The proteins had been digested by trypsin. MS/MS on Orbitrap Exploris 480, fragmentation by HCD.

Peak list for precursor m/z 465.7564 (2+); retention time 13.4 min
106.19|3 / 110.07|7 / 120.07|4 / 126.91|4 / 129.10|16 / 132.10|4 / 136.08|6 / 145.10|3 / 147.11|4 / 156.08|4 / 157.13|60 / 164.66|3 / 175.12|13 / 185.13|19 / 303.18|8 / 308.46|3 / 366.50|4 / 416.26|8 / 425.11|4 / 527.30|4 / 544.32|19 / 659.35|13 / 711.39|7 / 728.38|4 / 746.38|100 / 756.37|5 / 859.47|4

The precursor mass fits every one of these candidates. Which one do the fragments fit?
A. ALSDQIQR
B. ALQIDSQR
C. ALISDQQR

Best fit: A
Looking at matched b and y ions, we get 8 for A, 5 for B and 5 for C.

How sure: confident, 99%
Identified fragments: 157.13 -> a(2); 175.12 -> y(1); 185.13 -> b(2); 303.18 -> y(2); 416.26 -> y(3); 527.30 -> y(4)-NH3; 544.32 -> y(4); 659.35 -> y(5); 728.38 -> y(6)-H2O; 746.38 -> y(6); 859.47 -> y(7)